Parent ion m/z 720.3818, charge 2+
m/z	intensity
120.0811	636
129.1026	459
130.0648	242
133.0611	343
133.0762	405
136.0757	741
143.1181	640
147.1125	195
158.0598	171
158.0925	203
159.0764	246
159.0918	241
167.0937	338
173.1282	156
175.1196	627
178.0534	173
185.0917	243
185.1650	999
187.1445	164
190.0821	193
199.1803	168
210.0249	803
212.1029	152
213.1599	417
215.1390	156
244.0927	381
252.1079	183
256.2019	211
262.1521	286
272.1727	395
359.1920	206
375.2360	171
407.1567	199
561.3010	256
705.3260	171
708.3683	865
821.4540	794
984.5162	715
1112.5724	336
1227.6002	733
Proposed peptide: VLDQYIFE[+57.0215]LSR [0.90]
Chemical formula: C66H102N16O20; Monoisotopic mass: 1438.7456 Da; Explained intensity: 56%
Labelled peaks: a2 at 185.1650 | y5 at 708.3683 | y6 at 821.4540 | imm Y at 136.0757 | y9 at 1227.6002 | y7 at 984.5162 | imm F at 120.0811 | y1 at 175.1196 | b2 at 213.1599 | internal-DQ at 244.0927 | y8 at 1112.5724 | y2 at 262.1521 | y4 at 561.3010 | y1-NH3 at 158.0925 | internal-DQY at 407.1567 | y3 at 375.2360

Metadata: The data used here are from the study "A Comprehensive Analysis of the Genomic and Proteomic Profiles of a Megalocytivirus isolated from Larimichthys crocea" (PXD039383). Species sampled: Megalocytivirus sp. Sample conditions: strain: FD201807; material: purified virions; genome: OQ475017. The peptides come from proteins digested with trypsin. For these measurements the instrument was Q Exactive HF and fragmentation was done by HCD.